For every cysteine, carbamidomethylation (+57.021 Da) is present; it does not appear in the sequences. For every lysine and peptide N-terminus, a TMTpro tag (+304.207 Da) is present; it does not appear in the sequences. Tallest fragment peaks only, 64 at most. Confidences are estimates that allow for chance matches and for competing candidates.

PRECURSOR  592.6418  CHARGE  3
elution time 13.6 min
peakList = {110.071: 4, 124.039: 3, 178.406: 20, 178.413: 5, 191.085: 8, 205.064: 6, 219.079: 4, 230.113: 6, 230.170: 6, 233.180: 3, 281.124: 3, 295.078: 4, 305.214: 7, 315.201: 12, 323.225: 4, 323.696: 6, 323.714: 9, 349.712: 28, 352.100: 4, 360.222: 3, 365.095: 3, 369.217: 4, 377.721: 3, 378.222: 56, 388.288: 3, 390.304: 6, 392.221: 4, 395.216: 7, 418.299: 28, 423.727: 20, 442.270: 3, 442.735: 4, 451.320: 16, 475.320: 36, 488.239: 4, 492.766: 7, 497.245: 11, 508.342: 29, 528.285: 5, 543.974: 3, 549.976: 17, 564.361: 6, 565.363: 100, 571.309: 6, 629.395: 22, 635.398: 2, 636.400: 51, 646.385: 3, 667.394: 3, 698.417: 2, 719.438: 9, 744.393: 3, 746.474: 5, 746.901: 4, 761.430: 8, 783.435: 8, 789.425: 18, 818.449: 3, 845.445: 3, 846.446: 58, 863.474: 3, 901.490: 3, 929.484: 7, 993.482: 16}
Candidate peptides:
1. LGPGCGM[+15.9949]M[+15.9949]AGGK	confident
Modifications: oxidation on M7 and oxidation on M8 | Chemical formula: C61[13C]14H128N16[15N]4O22S3 | Matched intensity: 62% | Protein match: Elongator complex protein 4 (ELP4, Q96EB1) | Residues: 408-419 | Taxon: Homo sapiens
Identified fragments: y1 at 451.320, y2 at 508.342, y3 at 565.363, y4 at 636.400, y5 at 783.435, y5(2+) at 392.221, b1 at 418.299, b2 at 475.320, b4 at 629.395, b5 at 789.425, b6 at 846.446, b7 at 993.482, y5-CH4SO at 719.438, y5-CH4SO(2+) at 360.222, b7-CH4SO at 929.484, a1 at 390.304, a5 at 761.430, a6 at 818.449, p-CH4SO(3+) at 571.309, internal M[+15.9949]A-CO at 191.085, internal GM[+15.9949] at 205.064, internal M[+15.9949]A at 219.079, internal M[+15.9949]M[+15.9949] at 295.078, internal GM[+15.9949]M[+15.9949] at 352.100, internal CGM[+15.9949] at 365.095, intact tag at 305.214

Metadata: Sample: Homo sapiens. Conditions of this sample: strain: HCT116; material: cell lysate; extract: soluble fraction after 48-58 °C heat gradient; multiplexed treatments: water control, O-acetyl-ADP-ribose, ADP-ribose, nicotinamide, NAD, AMP (1 mM each). Proteins were subjected to digestion with trypsin. Setup: Orbitrap Fusion Lumos, HCD.